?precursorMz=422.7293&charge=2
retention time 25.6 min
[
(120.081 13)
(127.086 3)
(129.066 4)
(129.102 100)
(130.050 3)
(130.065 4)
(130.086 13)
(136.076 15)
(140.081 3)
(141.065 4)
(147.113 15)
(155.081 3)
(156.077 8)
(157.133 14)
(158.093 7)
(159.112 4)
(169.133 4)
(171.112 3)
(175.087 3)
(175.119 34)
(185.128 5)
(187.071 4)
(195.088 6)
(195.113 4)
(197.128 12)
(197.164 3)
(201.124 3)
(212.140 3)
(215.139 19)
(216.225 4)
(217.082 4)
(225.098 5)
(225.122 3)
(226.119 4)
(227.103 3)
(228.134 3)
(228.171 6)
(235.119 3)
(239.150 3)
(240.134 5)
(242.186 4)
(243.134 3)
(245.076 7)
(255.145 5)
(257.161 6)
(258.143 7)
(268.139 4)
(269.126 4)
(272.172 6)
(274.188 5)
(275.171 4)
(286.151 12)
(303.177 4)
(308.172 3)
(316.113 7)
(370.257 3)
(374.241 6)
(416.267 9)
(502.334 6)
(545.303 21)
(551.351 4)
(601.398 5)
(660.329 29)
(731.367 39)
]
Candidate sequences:
- IADEIQR (confidence 99%)
Mods: none; Calculated mass: 843.4450 Da; Precursor error: -1.2 ppm; Cleavages seen: 5 of 6; Order taken from the database: E4-I5
What each peak is: 731.367 -> y(6), 175.119 -> y(1), 660.329 -> y(5), 545.303 -> y(4), 157.133 -> a(2), 286.151 -> y(2)-NH3, 316.113 -> ADE internal, 158.093 -> y(1)-NH3, 185.128 -> b(2), 303.177 -> y(2)

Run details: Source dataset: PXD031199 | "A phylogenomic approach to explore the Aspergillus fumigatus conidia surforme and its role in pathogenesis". Sample conditions: material: conidial surface peptides (trypsin shaving); medium: potato dextrose agar. Digested with trypsin. Run on Q Exactive HF.